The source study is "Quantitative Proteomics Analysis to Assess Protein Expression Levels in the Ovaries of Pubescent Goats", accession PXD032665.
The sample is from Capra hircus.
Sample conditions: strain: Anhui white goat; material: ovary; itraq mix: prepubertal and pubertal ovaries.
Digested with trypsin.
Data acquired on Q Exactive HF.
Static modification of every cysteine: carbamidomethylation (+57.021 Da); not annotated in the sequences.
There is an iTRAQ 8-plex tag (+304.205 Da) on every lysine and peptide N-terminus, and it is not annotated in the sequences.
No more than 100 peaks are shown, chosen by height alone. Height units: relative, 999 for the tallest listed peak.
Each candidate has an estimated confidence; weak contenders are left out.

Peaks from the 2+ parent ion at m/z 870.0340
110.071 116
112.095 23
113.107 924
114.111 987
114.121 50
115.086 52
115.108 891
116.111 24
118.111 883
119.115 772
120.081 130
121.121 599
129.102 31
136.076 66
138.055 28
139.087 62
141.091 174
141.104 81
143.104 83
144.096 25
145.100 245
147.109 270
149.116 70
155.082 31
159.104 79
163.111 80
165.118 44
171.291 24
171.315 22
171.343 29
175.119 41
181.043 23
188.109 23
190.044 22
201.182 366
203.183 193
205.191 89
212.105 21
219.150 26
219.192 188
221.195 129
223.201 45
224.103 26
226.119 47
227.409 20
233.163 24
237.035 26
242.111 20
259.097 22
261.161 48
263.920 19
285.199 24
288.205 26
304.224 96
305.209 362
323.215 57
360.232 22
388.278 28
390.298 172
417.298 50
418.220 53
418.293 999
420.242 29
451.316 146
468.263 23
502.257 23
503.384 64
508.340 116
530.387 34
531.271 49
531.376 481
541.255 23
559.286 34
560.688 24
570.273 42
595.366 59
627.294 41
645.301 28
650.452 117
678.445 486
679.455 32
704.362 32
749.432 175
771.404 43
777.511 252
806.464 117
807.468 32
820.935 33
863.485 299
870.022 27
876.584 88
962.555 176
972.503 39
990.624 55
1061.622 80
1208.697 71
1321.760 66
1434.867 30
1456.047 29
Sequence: IIFVVGGPGSGK, probability 0.99
Modifications: only the fixed ones | Molecular formula: C67[13C]14H135N19[15N]2O20 | Theoretical neutral mass: 1738.0603 Da | Precursor mass error: -3.9 ppm | Matched intensity: 71% | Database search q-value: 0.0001 | Order not fixed by the main ion series: P8-G9
Peak labels:
418.293 b_1
114.111 tag reporter
113.107 tag reporter
115.108 tag reporter
118.111 tag reporter
119.115 tag reporter
121.121 tag reporter
678.445 b_3
531.376 b_2
305.209 tag ion
863.485 y_7
777.511 b_4
962.555 y_8
749.432 y_5
390.298 a_1
451.316 y_1
650.452 a_3
806.464 y_6
508.340 y_2
876.584 b_5
1061.622 y_9
1208.697 y_10
1321.760 y_11
503.384 a_2
595.366 y_3
990.624 b_7
114.121 tag reporter
261.161 int IF
807.468 y_6 13C
679.455 b_3 13C
155.082 int GP
224.103 int PGS-H2O
116.111 tag reporter
233.163 int IF-CO
242.111 int PGS